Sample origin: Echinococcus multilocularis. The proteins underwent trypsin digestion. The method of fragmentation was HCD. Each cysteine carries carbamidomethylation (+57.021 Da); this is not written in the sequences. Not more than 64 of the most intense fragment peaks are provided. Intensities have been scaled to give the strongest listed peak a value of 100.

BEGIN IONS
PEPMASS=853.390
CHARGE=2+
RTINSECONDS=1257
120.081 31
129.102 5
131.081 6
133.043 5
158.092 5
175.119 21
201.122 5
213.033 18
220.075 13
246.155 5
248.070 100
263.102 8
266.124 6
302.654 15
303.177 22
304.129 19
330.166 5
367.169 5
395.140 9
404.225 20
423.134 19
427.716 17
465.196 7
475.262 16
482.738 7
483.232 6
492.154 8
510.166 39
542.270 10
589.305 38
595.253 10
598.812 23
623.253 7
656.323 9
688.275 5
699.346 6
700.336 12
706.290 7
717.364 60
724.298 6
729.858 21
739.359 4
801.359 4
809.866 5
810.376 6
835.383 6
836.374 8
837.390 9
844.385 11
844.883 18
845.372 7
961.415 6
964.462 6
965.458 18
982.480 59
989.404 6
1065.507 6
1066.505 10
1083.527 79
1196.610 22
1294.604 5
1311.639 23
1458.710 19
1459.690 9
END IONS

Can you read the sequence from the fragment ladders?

From precursor m/z 853.390 and charge 2+, the neutral mass comes to 1704.765 Da.

The y series is read from the C-terminus and starts from water plus a proton (19.018):
y1 175.119: +156.101 = R
y2 246.155: +71.036 = A
y3 303.177: +57.022 = G
y4 404.225: +101.048 = T
y5 475.262: +71.037 = A
y6 589.305: +114.043 = N
y7 717.364: +128.059 = Q
y9 982.480: +265.116 = a gap that may be H + Q (this step gives no order)
y10 1083.527: +101.047 = T
y11 1196.610: +113.083 = L/I
y12 1311.639: +115.029 = D
y13 1458.710: +147.071 = F
Step from the final y ion to the whole peptide (MH+): 247.06 = a gap that may be C(+57.02) + S (this step gives no order)

Take a proton (1.007) as the start and read the b series from the N-terminus:
b2 248.070: +247.063 = a gap that may be C(+57.02) + S (this step gives no order)
b3 395.140: +147.070 = F
b4 510.166: +115.026 = D
b5 623.253: +113.087 = L/I
b6 724.298: +101.045 = T
b8 989.404: +265.106 = a gap that may be H + Q (this step gives no order)

These singly charged ions give only part of the sequence: (247.063 Da)FDLT(265.106 Da)QNATGAR. Leu and Ile weigh the same, so both are written L.

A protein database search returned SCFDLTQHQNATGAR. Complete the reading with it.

SC(cam) accounts for the 247.063 gap (calc. 247.063).
QH accounts for the 265.106 gap (calc. 265.117).
Total: 1704.764 Da calculated, 1704.765 Da from the precursor.

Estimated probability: 0.99
Annotated peaks: 120.081 [F immonium] | 133.043 [C(cam) immonium] | 158.092 [y1-NH3] | 175.119 [y1] | 220.075 [a2] | 246.155 [y2] | 248.070 [b2] | 263.102 [internal FD] | 266.124 [internal QH] | 303.177 [y3] | 330.166 [internal DLT] | 395.140 [b3] | 404.225 [y4] | 423.134 [internal CFD] | 427.716 [y8²⁺] | 475.262 [y5] | 482.738 [y9-H2O²⁺] | 483.232 [y9-NH3²⁺] | 492.154 [b4-H2O] | 510.166 [b4] | 542.270 [y10²⁺] | 589.305 [y6] | 595.253 [a5] | 598.812 [y11²⁺] | 623.253 [b5] | 656.323 [y12²⁺] | 699.346 [y7-H2O] | 700.336 [y7-NH3] | 706.290 [b6-H2O] | 717.364 [y7] | 724.298 [b6] | 729.858 [y13²⁺] | 801.359 [y14-NH3²⁺] | 809.866 [y14²⁺] | 837.390 [y8-NH3] | 844.385 [p-H2O²⁺] | 844.883 [p-NH3²⁺] | 961.415 [a8] | 964.462 [y9-H2O] | 965.458 [y9-NH3] | 982.480 [y9] | 989.404 [b8] | 1065.507 [y10-H2O] | 1066.505 [y10-NH3] | 1083.527 [y10] | 1196.610 [y11] | 1294.604 [y12-NH3] | 1311.639 [y12] | 1458.710 [y13]